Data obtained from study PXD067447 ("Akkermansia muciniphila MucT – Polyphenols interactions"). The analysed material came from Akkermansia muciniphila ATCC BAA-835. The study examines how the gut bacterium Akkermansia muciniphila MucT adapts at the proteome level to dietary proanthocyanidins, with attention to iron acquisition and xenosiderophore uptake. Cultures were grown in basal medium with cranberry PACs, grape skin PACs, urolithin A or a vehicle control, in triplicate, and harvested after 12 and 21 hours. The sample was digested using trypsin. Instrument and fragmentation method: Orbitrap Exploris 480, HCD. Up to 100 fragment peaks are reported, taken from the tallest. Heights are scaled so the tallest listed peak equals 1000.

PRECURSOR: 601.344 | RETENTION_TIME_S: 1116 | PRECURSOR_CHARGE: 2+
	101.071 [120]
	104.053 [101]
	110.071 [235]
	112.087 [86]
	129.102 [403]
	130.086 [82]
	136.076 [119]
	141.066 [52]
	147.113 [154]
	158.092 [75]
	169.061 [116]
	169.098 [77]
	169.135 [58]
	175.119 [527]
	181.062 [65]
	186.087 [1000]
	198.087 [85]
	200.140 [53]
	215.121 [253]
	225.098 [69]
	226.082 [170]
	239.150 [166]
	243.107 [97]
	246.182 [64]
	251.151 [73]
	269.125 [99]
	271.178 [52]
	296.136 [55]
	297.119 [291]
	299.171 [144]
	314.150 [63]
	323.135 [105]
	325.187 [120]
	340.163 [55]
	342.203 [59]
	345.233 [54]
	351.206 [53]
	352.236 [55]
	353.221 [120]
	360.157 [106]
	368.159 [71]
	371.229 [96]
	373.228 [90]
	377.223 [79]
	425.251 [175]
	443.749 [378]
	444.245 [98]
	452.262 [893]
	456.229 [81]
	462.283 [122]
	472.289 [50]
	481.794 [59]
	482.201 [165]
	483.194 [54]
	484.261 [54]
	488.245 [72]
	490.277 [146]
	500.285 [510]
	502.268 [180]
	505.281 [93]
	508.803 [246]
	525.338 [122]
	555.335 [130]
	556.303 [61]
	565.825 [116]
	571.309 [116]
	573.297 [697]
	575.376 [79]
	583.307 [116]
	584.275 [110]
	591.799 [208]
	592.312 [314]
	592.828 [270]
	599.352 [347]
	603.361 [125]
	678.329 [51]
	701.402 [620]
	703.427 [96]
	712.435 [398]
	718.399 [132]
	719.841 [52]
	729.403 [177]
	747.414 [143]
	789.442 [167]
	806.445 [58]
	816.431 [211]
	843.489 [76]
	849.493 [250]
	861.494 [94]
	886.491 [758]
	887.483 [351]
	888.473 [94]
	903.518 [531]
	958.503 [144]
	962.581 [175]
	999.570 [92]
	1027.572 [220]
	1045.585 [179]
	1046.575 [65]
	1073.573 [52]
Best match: ANLPAYQLRR
Assignment confidence: good
Elemental formula: C53H88N18O14; Matched intensity: 41%; From protein: Integrase family protein (Amuc_1378, B2UKS9); Protein positions: 81-90; Species: Akkermansia muciniphila; Order not fixed by the main ion series: P4-R9
Assignments: 101.07 [immonium Q], 112.09 [immonium R-NH3], 136.08 [immonium Y], 158.09 [a2], 169.06 [b2-NH3], 175.12 [y1], 186.09 [b2], 271.18 [a3], 299.17 [b3], 325.19 [internal NLP], 443.75 [y7-NH3++], 452.26 [y7++], 500.29 [y8-NH3++], 505.28 [b9-H2O++], 508.80 [y8++], 555.34 [y4-NH3], 565.83 [y9++], 592.83 [p-NH3++], 718.40 [y5-NH3], 729.40 [internal PAYQLR], 789.44 [y6-NH3], 886.49 [y7-NH3], 903.52 [y7], 999.57 [y8-NH3], 1027.57 [b9]